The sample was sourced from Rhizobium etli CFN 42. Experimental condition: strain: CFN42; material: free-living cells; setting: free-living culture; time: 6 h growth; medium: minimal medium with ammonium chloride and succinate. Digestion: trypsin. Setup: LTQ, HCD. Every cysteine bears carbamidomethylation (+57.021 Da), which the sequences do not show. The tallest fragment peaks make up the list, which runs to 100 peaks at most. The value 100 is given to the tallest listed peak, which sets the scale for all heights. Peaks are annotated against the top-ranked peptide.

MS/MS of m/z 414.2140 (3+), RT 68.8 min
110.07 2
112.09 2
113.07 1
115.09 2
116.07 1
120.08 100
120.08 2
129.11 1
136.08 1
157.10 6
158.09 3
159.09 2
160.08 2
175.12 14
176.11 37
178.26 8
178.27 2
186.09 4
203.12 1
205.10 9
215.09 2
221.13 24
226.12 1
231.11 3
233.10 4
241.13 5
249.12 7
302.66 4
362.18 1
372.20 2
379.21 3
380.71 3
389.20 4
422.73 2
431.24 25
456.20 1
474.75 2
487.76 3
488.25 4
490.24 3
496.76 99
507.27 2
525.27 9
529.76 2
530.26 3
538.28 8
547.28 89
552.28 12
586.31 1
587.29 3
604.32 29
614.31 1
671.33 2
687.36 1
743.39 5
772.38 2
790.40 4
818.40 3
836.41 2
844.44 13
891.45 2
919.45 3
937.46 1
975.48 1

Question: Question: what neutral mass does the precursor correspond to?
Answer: 1239.620 Da, found by subtracting 1.00728 from the m/z and multiplying the difference by 3.

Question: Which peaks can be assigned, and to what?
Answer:
175.12,y1
379.21,y3
507.27,y4
604.32,y5
302.66,y5^2+
380.71,y6^2+
431.24,y7^2+
496.76,y8^2+
547.28,y9^2+
249.12,b2
919.45,b8
158.09,y1-NH3
362.18,y3-NH3
490.24,y4-NH3
587.29,y5-NH3
743.39,y6-NH3
372.20,y6-NH3^2+
844.44,y7-NH3
422.73,y7-NH3^2+
975.48,y8-NH3
487.76,y8-H2O^2+
488.25,y8-NH3^2+
538.28,y9-H2O^2+
231.11,b2-H2O
221.13,a2
891.45,a8
205.10,TM-CO internal
215.09,TM-H2O internal
226.12,PQ internal
233.10,TM internal
389.20,MTR internal
112.09,imm. R-NH3
120.08,imm. F

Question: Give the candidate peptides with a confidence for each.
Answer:
1. FTMTRPQGFR | very high, 99%

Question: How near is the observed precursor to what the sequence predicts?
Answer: The calculated m/z comes out at 414.2134, for an error of +1.5 ppm.

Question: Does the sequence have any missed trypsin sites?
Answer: Missed cleavages: none.